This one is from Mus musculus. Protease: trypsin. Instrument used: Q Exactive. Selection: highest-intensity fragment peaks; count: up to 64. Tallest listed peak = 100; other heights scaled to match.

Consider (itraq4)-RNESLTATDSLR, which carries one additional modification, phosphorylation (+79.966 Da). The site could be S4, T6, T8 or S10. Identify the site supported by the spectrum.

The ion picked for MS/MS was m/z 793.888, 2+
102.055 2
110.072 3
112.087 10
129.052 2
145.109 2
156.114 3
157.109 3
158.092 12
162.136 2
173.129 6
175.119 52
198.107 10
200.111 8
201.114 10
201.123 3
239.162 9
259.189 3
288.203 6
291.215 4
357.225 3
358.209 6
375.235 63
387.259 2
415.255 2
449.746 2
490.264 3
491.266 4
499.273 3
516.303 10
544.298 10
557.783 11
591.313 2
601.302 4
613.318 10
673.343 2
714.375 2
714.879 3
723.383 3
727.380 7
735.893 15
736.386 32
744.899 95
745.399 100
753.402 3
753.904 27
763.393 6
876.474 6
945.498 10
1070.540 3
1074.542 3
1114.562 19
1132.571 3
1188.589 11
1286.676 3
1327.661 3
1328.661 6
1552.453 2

Answer: S4 ((itraq4)-RNES(ph)LTATDSLR). Evidence: y7 at 763.393 and y8 at 876.474. Fits S4. Does not fit T6. Placement on S4 fits y5 at 591.313, y7 at 763.393 and y8 at 876.474; placement on T8 does not. A modification at S4 accounts for y3 at 375.235, y7 at 763.393 and y8 at 876.474, whereas one at S10 does not.

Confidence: confident
Annotated peaks:
| m/z | ion |
|---|---|
| 102.055 | imm. E |
| 112.087 | imm. R-NH3 |
| 145.109 | tag ion |
| 157.109 | y1-H2O |
| 158.092 | y1-NH3 |
| 173.129 | int(SL-CO) |
| 175.119 | y1 |
| 201.123 | int(SL) |
| 288.203 | y2 |
| 357.225 | y3-H2O |
| 358.209 | y3-NH3 |
| 375.235 | y3 |
| 387.259 | a2 |
| 415.255 | b2 |
| 449.746 | b7-H3PO4++ |
| 490.264 | y4 |
| 516.303 | a3 |
| 544.298 | b3 |
| 557.783 | b9-H3PO4++ |
| 591.313 | y5 |
| 601.302 | b10-H3PO4++ |
| 613.318 | b4-H3PO4 |
| 744.899 | prec-H3PO4++ |
| 745.399 | prec-H3PO4++ isotope |
| 763.393 | y7 |
| 876.474 | y8 |
| 945.498 | y9-H3PO4 |
| 1074.542 | y10-H3PO4 |
| 1114.562 | b9-H3PO4 |
| 1188.589 | y11-H3PO4 |